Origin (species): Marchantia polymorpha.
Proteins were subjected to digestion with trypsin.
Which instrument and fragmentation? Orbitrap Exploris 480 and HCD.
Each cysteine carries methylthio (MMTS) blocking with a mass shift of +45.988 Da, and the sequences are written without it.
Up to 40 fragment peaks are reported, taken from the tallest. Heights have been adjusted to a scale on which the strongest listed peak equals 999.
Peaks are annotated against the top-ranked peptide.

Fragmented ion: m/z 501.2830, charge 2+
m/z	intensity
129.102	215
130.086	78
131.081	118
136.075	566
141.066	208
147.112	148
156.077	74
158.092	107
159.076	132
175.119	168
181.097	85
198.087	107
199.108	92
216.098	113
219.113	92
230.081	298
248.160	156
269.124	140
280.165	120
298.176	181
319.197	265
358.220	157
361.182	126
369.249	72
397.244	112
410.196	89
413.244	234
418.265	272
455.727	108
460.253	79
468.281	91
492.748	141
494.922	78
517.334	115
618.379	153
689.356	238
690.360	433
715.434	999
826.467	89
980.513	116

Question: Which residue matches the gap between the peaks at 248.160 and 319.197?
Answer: Taking the difference yields 71.037, in agreement with alanine (A), residue mass 71.037.

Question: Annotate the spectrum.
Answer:
147.112  y1
248.160  y2
319.197  y3
418.265  y4
517.334  y5
618.379  y6
715.434  y7
358.220  y7^2
159.076  b2
129.102  y1-18
130.086  y1-17
826.467  y8-17
413.244  y8-18^2
141.066  b2-18
269.124  b3-18
131.081  a2
181.097  internal-PT-18
198.087  internal-SQ-18
199.108  internal-PT
216.098  internal-SQ
280.165  internal-PTV-18
298.176  internal-PTV
397.244  internal-PTVV
468.281  internal-PTVVA

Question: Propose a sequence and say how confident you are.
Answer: ASQPTVVATK
Reliability: 0.99
Also possible: n/a

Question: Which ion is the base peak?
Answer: At m/z 715.434: y7, corresponding to the last 7 residues (PTVVATK), charge 1+.

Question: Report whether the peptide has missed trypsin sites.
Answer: No site was missed.

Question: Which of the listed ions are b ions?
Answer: b2.

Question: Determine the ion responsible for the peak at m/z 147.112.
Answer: The ion at m/z 147.112 is y1, corresponding to the last residue (K), charge 1+.